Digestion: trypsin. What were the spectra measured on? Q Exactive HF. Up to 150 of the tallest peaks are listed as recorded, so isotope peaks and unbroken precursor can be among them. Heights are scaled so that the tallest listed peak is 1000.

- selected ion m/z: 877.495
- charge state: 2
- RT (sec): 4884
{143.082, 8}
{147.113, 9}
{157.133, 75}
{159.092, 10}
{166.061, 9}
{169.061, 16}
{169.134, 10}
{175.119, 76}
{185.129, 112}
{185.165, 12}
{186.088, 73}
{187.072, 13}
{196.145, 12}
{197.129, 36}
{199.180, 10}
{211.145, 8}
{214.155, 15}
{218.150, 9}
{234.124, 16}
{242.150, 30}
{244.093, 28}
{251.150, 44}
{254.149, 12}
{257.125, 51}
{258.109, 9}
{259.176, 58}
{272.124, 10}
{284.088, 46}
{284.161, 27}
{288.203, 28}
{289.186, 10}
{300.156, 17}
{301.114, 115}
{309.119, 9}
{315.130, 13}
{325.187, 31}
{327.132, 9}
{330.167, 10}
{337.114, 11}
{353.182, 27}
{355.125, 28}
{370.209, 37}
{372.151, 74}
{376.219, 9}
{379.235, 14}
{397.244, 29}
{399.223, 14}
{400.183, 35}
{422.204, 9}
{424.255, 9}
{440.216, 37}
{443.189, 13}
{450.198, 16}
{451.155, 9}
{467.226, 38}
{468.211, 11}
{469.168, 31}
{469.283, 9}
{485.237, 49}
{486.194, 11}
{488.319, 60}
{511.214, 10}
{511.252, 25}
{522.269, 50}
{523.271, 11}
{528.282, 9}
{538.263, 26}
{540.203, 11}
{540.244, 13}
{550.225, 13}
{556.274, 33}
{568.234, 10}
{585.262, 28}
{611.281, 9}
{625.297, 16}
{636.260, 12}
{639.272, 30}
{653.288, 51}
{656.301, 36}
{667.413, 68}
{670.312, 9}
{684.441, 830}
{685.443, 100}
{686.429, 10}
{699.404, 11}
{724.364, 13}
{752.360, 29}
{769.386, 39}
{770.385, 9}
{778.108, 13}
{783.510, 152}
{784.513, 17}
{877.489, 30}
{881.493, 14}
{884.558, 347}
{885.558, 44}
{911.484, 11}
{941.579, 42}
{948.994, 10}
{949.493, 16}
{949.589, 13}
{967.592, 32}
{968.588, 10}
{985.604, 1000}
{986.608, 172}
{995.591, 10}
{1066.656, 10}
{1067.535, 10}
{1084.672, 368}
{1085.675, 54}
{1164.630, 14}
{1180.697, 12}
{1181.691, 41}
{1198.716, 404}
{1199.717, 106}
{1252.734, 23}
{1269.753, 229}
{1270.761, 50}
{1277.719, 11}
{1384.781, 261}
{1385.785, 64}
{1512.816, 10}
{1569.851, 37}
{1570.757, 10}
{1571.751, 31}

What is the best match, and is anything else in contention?
LAGQDANVTTVPVSILR
ID confidence: 0.99
Next best: n/a

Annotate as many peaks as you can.
a2	157.13
int(VP-CO)	169.13
y1	175.12
b2	185.13
int(GQ)	186.09
int(DA)	187.07
int(VP)	197.13
a3	214.16
b3	242.15
int(QD)	244.09
int(AGQ)	257.13
int(PVS)	284.16
y2	288.20
int(GQD)	301.11
int(QDA)	315.13
b4-NH3	353.18
b4	370.21
int(AGQD)	372.15
int(TVPV)	397.24
int(TTVP)	399.22
int(DANV)	400.18
b5-H2O	467.23
b5-NH3	468.21
b5	485.24
y4	488.32
b6-H2O	538.26
b6	556.27
b7-NH3	653.29
y6-NH3	667.41
b7	670.31
y6	684.44
y6 isotope	685.44
b8-NH3	752.36
b8	769.39
b8 isotope	770.39
y7	783.51
y7 isotope	784.51
precursor++	877.49
y8	884.56
y8 isotope	885.56
y9-H2O	967.59
y9-H2O isotope	968.59
y9	985.60
y9 isotope	986.61
y10-H2O	1066.66
y10	1084.67
y10 isotope	1085.68
y11-H2O	1180.70
y11-NH3	1181.69
y11	1198.72
y11 isotope	1199.72
y12-NH3	1252.73
y12	1269.75
y12 isotope	1270.76
y13	1384.78
y13 isotope	1385.79
y15	1569.85

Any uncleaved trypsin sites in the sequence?
No site was missed.

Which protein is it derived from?
Uncharacterized protein ycf39 (KK1_034047, A0A151RPK0), residues 296 to 312.

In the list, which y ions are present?
y1, y2, y4, y6, y7, y8, y9, y10, y11, y12, y13 and y15.

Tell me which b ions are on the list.
b2, b3, b4, b5, b6, b7 and b8.